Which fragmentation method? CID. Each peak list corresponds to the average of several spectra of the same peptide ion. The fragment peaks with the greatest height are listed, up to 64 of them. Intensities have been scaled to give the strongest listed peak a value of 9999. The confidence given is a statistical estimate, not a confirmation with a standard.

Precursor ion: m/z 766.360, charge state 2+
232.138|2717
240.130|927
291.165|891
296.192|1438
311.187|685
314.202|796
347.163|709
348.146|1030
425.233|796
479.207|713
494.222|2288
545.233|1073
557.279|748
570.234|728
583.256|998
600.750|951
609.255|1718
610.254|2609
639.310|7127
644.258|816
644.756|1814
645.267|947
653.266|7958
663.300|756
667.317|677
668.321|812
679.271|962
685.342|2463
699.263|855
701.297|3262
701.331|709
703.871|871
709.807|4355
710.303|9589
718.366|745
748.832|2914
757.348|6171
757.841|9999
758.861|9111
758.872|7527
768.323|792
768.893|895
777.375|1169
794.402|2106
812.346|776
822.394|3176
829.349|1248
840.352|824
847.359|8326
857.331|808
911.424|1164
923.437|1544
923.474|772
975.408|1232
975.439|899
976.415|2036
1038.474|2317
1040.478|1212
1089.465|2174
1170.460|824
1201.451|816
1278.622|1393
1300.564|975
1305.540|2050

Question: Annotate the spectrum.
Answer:
  232.138 y(2)
  347.163 y(3)
  494.222 y(4)
  609.255 y(5)
  710.303 y(6)
  847.359 y(7)
  975.408 y(8)
  1089.465 y(9)
  545.233 y(9)²⁺
  1305.540 y(11)
  653.266 y(11)²⁺
  709.807 y(12)²⁺
  314.202 b(3)
  557.279 b(5)
  685.342 b(6)
  822.394 b(7)
  923.437 b(8)
  1038.474 b(9)
  1300.564 b(11)
  829.349 y(7)-H2O
  479.207 y(8)-H2O²⁺
  1201.451 y(10)-NH3
  600.750 y(10)-H2O²⁺
  644.258 y(11)-H2O²⁺
  644.756 y(11)-NH3²⁺
  701.297 y(12)-NH3²⁺
  296.192 b(3)-H2O
  425.233 b(4)-H2O
  667.317 b(6)-H2O
  668.321 b(6)-NH3
  794.402 a(7)
  757.348 prec-H2O²⁺
  757.841 prec-NH3²⁺
  645.267 y(11)-NH3²⁺+i

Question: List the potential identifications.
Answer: LLSENQHTDFDGR, almost certain, 99%